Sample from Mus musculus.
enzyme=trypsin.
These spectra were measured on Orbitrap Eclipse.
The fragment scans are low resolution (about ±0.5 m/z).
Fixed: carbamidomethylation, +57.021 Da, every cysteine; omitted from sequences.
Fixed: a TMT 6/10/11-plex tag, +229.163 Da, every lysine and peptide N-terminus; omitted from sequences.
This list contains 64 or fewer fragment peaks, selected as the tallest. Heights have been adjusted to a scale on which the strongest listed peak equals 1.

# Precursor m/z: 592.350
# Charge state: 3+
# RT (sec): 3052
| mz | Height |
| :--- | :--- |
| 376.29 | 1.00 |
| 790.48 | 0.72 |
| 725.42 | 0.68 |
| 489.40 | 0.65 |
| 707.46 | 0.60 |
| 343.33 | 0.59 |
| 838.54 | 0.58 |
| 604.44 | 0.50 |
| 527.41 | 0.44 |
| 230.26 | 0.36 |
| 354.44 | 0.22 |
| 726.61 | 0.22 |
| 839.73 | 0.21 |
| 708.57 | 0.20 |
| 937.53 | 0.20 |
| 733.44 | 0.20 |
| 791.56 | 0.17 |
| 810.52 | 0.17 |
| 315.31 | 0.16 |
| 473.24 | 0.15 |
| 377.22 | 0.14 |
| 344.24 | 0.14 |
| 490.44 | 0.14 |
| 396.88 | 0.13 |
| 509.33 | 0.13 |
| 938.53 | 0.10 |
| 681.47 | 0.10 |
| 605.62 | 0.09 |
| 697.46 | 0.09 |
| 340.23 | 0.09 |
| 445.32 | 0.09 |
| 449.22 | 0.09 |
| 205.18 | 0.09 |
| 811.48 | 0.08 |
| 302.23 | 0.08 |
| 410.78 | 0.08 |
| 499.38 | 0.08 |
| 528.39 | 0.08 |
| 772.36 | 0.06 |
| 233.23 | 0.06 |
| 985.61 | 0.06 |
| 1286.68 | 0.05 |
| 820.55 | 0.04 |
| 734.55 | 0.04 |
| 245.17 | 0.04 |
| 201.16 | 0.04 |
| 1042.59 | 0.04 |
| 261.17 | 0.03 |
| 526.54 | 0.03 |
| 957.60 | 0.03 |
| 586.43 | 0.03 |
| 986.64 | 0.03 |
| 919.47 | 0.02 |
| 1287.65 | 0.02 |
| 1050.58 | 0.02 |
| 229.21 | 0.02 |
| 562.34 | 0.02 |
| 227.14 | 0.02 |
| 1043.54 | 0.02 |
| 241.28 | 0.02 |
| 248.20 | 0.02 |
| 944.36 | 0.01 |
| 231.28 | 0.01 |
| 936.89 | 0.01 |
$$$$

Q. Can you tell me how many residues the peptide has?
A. Peptide length = 12 residues.

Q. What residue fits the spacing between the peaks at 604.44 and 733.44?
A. They sit 129.00 apart, and that matches glutamate (E) (residue mass 129.04).

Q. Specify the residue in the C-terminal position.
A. K (lysine).

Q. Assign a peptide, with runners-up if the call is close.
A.
#1 IPSPTLFGEDIK [0.99]

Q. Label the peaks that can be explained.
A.
  376.29 y1
  790.48 y5
  725.42 b5
  489.40 y2
  707.46 b5-H2O
  343.33 b1
  838.54 b6
  604.44 y3
  527.41 b3
  726.61 b5 M+1
  839.73 b6 M+1
  708.57 b5-H2O M+1
  937.53 y6
  733.44 y4
  791.56 y5 M+1
  315.31 a1
  377.22 y1 M+1
  490.44 y2 M+1
  509.33 b3-H2O
  938.53 y6 M+1
  605.62 y3 M+1
  697.46 a5
  410.78 b6-H2O++
  499.38 a3
  528.39 b3 M+1
  985.61 b7
  1286.68 b10
  820.55 b6-H2O
  734.55 y4 M+1
  245.17 y2++
  1042.59 b8
  986.64 b7 M+1
  919.47 y6-H2O
  1287.65 b10 M+1
  1050.58 y7
  1043.54 b8 M+1

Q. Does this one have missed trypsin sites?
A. None present.

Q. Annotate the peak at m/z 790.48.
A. The ion observed at m/z 790.48 is y5. It represents the last 5 residues (GEDIK), charge 1+.